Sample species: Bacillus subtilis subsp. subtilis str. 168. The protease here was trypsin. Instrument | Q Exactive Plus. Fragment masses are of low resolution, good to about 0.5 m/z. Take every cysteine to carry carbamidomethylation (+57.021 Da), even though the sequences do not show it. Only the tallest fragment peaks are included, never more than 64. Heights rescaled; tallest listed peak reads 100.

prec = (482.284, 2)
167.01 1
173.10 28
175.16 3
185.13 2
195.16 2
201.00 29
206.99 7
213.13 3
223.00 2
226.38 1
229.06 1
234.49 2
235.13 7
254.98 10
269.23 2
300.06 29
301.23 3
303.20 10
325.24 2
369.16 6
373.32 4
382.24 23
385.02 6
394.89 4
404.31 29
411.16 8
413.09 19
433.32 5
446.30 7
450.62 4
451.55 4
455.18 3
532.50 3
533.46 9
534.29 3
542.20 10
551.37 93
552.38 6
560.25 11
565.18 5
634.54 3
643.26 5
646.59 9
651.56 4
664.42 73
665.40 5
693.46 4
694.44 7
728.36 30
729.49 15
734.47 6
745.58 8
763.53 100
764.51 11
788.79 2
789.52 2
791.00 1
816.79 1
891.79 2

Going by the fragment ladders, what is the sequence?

The uncharged mass of the precursor at m/z 482.284 (2+) is 962.553 Da.

With water plus a proton (19.018) as the starting point, the y ladder from the C-terminus reads:
y1 175.16: +156.14 = R
y2 303.20: +128.04 = K/Q
y3 404.31: +101.11 = T
y4 551.37: +147.06 = F
y5 664.42: +113.05 = L/I
y6 763.53: +99.11 = V
Taking the last y ion from MH+ leaves 200.03 = a gap that may be A + E, or L/I + S, or T + V (this step gives no order)

b fragments, read from the N-terminus, starting with one proton (1.007):
b2 201.00: +199.99 = a gap that may be A + E, or L/I + S, or T + V (this step gives no order)
b3 300.06: +99.06 = V
b4 413.09: +113.03 = L/I
b5 560.25: +147.16 = F
b7 789.52: +229.27 = a gap that may be D + N, or K/Q + T (this step gives no order)
Mass difference, last b ion to MH+ minus H2O: 156.03 = R

Result: [199.99]VLFT(K/Q)R, incomplete where a mass is shown. Read L as L or I.

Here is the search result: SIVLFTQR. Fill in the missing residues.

199.99: SI, 200.116 by calculation
The peptide's calculated mass is 962.555 Da.

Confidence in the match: secure
Fragment ions: a2 173.10, y1 175.16, b2 201.00, b3 300.06, y2 303.20, y6 2+ 382.24, y3 404.31, b4 413.09, y4-H2O 533.46, b5-H2O 542.20, y4 551.37, y4 iso1 552.38, b5 560.25, b6-H2O 643.26, y5 664.42, y5 iso1 665.40, y6-H2O 745.58, y6 763.53, y6 iso1 764.51, b7 789.52